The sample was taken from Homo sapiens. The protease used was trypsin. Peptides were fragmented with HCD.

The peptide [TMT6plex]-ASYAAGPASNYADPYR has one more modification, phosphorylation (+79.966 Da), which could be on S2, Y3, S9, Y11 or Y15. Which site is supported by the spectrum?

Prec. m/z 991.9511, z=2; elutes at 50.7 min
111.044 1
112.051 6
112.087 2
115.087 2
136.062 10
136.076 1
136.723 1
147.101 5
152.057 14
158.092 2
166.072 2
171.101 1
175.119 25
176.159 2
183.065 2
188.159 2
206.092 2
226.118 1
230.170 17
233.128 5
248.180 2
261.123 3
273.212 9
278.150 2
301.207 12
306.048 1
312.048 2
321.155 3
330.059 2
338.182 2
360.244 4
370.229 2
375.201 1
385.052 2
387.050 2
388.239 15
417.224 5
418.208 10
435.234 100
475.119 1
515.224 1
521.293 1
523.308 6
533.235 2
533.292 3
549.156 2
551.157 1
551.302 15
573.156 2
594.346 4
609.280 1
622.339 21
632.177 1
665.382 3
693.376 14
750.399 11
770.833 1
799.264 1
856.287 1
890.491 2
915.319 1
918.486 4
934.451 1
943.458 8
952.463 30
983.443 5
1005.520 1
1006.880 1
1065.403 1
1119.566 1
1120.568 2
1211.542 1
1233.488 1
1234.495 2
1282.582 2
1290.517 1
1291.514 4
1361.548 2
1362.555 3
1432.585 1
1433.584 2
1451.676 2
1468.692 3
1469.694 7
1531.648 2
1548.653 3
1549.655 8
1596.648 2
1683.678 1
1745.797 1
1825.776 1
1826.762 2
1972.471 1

It is Y11, and not S9, that fits b9 at 1005.520 and b10 at 1119.566. Fits Y11, not Y15: y2 at 338.182, y3 at 435.234 and b13 at 1548.653. The site that agrees with b3 at 551.302, b4 at 622.339 and b5 at 693.376 is Y11 and not Y3. The modification is assigned to Y11: [TMT6plex]-ASYAAGPASNY[Phospho]ADPYR.

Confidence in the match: 0.99
Fragment annotation:
y1	175.119
y2	338.182
y3	435.234
y8	1065.403
y10	1233.488
y11	1290.517
y12	1361.548
y13	1432.585
b1	301.207
b2	388.239
b3	551.302
b4	622.339
b5	693.376
b6	750.399
b8	918.486
b9	1005.520
b10	1119.566
b13	1548.653
y1-NH3	158.092
y2-NH3	321.155
y3-H2O	417.224
y3-NH3	418.208
y4-NH3	533.235
b2-H2O	370.229
b3-H2O	533.292
a1	273.212
a2	360.244
a3	523.308
a4	594.346
a5	665.382
a8	890.491
int. AGP	226.118
int. PY-CO	233.128
int. PY	261.123
Imm-R-NH3	112.087
Imm-Y	136.076
tag ion	230.170